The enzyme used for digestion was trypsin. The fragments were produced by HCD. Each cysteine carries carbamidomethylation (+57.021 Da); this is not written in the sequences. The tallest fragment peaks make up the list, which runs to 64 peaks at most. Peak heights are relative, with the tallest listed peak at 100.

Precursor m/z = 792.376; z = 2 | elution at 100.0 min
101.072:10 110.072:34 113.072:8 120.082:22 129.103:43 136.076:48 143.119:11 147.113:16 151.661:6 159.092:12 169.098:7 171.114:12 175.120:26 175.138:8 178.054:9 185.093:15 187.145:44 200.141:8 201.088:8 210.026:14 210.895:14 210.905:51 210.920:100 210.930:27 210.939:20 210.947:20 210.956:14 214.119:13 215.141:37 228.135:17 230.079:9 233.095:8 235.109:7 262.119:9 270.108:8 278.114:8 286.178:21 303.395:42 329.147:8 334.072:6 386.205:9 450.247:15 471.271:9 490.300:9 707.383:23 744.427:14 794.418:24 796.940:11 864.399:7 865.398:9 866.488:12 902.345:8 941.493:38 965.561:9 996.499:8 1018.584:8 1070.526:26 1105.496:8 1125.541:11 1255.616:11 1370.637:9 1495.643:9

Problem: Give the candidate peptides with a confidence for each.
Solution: VNDGQEFSGSIFQR, probability 0.99

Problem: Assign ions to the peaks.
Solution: 175.120 = y_1+, 450.247 = y_3+, 707.383 = y_6+, 794.418 = y_7+, 941.493 = y_8+, 1070.526 = y_9+, 1255.616 = y_11+, 1370.637 = y_12+, 214.119 = b_2+, 329.147 = b_3+, 101.072 = imm(Q), 120.082 = imm(F)

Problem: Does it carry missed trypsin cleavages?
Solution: None.

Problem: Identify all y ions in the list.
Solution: y1, y3, y6, y7, y8, y9, y11 and y12.

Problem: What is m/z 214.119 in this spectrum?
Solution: The ion observed at m/z 214.119 is b_2+. It represents the first 2 residues (VN), charge 1+.